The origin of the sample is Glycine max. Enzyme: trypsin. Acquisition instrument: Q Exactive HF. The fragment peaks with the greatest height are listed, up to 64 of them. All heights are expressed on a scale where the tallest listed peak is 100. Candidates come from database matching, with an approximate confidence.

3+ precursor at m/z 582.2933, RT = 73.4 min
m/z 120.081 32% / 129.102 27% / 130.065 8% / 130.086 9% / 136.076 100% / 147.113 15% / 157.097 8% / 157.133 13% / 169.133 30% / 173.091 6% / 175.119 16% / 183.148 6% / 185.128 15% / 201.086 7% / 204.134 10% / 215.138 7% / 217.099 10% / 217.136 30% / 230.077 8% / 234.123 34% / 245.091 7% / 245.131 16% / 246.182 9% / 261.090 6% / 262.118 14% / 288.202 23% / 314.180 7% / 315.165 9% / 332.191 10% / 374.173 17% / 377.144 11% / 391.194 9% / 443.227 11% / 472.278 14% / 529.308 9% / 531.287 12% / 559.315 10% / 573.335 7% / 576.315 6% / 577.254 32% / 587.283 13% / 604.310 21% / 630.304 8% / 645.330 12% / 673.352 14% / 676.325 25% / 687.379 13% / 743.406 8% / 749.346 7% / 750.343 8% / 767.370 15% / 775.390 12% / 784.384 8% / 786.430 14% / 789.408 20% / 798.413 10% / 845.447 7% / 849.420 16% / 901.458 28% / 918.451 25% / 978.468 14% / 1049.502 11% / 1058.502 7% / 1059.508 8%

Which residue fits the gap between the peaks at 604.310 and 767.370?
That is a gap of 163.060, so it matches tyrosine (Y) (residue mass 163.063).

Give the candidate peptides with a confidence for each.
KFDNVYYQNLQQGK 0.99

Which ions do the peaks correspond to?
y1 147.113 | y2 204.134 | y3 332.191 | y5 573.335 | y6 687.379 | b3 391.194 | b5 604.310 | b6 767.370 | b8 1058.502 | y1-18 129.102 | y1-17 130.086 | y3-18 314.180 | y3-17 315.165 | y4-17 443.227 | y7-17 798.413 | b3-17 374.173 | b5-17 587.283 | b6-17 750.343 | a5 576.315 | internal-FDN 377.144 | imm F 120.081 | imm Y 136.076 | b8 isotope 1059.508
Probable co-eluting peptide: KGESDLPGLTDVEKPR, charge 3, m/z 580.98; its peaks: y1 175.119 | y4 529.308 | b6 630.304 | y6 743.406 | b8 784.384